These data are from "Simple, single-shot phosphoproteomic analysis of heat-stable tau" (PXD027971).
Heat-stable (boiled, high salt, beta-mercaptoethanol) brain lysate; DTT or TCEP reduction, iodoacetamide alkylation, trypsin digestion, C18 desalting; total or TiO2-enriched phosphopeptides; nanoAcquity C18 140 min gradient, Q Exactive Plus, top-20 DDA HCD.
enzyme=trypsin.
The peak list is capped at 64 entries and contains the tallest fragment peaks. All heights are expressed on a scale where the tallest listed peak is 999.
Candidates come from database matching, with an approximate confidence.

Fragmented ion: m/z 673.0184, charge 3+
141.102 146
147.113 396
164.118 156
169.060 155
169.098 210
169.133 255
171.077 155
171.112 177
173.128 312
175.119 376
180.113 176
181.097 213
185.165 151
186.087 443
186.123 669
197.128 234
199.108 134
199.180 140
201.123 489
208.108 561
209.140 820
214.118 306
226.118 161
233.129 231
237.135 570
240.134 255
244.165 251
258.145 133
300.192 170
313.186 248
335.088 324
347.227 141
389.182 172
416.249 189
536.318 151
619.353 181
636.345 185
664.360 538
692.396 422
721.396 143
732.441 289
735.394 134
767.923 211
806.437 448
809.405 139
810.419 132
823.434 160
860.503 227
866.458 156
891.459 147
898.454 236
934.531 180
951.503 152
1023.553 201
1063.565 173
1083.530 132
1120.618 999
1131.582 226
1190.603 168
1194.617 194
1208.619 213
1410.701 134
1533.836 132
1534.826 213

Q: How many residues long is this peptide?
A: It contains 18 residues.

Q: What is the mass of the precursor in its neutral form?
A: From (m/z − 1.00728) × 3 we get 2016.033 Da.

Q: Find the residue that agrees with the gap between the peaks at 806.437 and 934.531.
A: The observed gap, 128.094, agrees with the residue mass of lysine (K), 128.095.

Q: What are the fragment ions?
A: y1 +K (147.11) | y3 +SL (347.23) | y6 +PTF (692.40) | y7 +N (806.44) | y8 +K (934.53) | y9 +E (1063.57) | y10 +M (1194.62) | y12 +SE (1410.70) | b2 +HV (237.14) | b5 +SIV (536.32) | b8 +ASE (823.43) | b10 +ME (1083.53) | a2 (209.14) | int. VAS-H2O (240.13) | int. VAS (258.15) | int. VSI (300.19) | int. MEK (389.18)

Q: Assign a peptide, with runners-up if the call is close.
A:
  HVSIVASEMEKNPTFSLK	high

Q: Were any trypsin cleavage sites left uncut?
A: Missed after K11; count 1.

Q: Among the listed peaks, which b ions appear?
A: b2, b5, b8 and b10.